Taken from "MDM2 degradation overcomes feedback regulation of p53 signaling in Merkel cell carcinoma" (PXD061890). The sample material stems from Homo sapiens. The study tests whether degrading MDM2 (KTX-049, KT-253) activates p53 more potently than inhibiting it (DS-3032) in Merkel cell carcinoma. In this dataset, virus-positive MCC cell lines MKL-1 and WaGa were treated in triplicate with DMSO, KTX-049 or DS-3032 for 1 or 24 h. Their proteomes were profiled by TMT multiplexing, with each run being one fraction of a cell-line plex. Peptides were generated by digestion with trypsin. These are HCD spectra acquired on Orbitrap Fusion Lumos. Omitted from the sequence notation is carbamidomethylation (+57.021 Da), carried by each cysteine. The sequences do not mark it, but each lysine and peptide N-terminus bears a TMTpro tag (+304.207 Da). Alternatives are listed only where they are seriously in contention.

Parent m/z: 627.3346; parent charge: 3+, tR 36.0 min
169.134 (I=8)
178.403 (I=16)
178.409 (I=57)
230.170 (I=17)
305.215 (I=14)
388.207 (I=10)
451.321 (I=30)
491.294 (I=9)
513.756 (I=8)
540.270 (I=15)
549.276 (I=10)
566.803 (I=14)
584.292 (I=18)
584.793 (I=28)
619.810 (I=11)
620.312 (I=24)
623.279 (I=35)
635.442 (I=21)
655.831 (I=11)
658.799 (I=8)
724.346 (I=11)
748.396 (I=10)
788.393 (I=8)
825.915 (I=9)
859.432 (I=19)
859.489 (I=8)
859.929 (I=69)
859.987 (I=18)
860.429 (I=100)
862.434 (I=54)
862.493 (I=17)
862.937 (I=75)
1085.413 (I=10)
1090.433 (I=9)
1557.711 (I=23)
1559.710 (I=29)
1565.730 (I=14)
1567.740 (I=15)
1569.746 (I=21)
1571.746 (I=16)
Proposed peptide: WQETCVDAIK with a sodium ion in place of a proton (+21.982 Da); the site is not settled 40%; something unlisted 60%
Observed mass: 1878.982 Da
Peaks accounted for: tag ion (305.215), y1 (451.321), b1 (491.294), y7²⁺ (566.803), y3 (635.442), b3 (748.396)